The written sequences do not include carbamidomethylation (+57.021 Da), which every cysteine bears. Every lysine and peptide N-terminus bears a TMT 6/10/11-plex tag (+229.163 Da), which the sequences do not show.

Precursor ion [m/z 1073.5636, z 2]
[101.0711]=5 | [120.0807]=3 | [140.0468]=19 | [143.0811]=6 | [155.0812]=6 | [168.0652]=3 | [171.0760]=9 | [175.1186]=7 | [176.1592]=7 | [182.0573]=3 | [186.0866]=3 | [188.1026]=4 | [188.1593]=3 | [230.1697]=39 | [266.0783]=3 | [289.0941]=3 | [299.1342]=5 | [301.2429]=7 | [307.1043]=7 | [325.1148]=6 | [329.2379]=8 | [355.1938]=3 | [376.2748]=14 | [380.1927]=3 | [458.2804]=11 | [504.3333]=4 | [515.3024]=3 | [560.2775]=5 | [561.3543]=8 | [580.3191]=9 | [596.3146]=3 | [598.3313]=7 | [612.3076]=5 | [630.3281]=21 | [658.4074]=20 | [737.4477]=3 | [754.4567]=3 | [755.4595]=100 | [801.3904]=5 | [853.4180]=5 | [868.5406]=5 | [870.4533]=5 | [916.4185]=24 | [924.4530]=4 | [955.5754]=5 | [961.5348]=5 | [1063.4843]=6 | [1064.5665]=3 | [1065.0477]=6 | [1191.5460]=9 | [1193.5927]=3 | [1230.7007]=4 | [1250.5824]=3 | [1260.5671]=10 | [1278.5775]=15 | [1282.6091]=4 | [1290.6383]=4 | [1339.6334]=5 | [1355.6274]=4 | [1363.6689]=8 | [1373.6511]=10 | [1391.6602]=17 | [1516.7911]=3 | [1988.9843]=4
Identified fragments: 376.27: y1 +K | 504.33: y2 +Q | 561.35: y3 +G | 658.41: y4 +P | 755.46: y5 +P | 868.54: y6 +L | 955.58: y7 +S | 1230.70: y9 +FQ | 1516.79: y12 +GND | 329.24: b1 +V | 458.28: b2 +E | 515.30: b3 +G | 630.33: b4 +D | 801.39: b6 +GN | 916.42: b7 +D | 1063.48: b8 +F | 1191.55: b9 +Q | 1278.58: b10 +S | 1391.66: b11 +L | 1260.57: b10-H2O | 1373.65: b11-H2O | 301.24: a1 | 1250.58: a10 | 1363.67: a11 | 1065.05: p-NH3++ | 155.08: internal PG | 186.09: internal GQ | 380.19: internal PPGQ | 101.07: Q immonium | 120.08: F immonium | 230.17: tag ion
Peptide matches: {"VEGDGNDFQSLPPGQK": "99%"}
Mods: only the fixed ones
Bonds covered: 14 of 15
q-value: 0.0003
Protein's organism: Nematostella vectensis
Order not shown by the fragments: G5-N6

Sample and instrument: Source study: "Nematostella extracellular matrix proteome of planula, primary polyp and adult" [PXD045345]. Derived from Nematostella vectensis. Protease for the digest: trypsin. Spectra from Q Exactive.